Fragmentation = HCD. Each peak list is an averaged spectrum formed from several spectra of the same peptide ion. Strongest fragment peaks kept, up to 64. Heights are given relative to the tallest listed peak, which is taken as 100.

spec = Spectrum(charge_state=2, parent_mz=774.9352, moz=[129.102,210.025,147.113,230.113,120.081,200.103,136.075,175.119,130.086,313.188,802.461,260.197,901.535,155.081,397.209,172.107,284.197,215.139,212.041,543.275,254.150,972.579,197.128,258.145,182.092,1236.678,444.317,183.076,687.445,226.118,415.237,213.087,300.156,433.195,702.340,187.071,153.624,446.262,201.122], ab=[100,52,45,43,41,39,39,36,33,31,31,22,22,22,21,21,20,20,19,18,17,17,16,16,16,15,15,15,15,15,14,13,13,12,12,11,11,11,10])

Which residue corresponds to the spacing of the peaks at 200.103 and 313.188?
Here the gap is 113.085, a match for leucine or isoleucine (L/I) with its residue mass of 113.084.

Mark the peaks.
m/z 129.102: y_1-H2O+
m/z 130.086: y_1-NH3+
m/z 136.075: imm(Y)
m/z 147.113: y_1+
m/z 172.107: a_2+
m/z 182.092: b_2-H2O+
m/z 183.076: b_2-NH3+
m/z 187.071: int DA
m/z 197.128: int LT-H2O
m/z 200.103: b_2+
m/z 215.139: int LT
m/z 260.197: y_2+
m/z 300.156: int DAI
m/z 313.188: b_3+
m/z 397.209: b_4-NH3+
m/z 444.317: y_4+
m/z 687.445: y_6+
m/z 802.461: y_7+
m/z 901.535: y_8+
m/z 972.579: y_9+
m/z 1236.678: y_11+

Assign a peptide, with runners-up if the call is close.
1. QALTYAVN(+0.98)KDAIIK, probability 0.99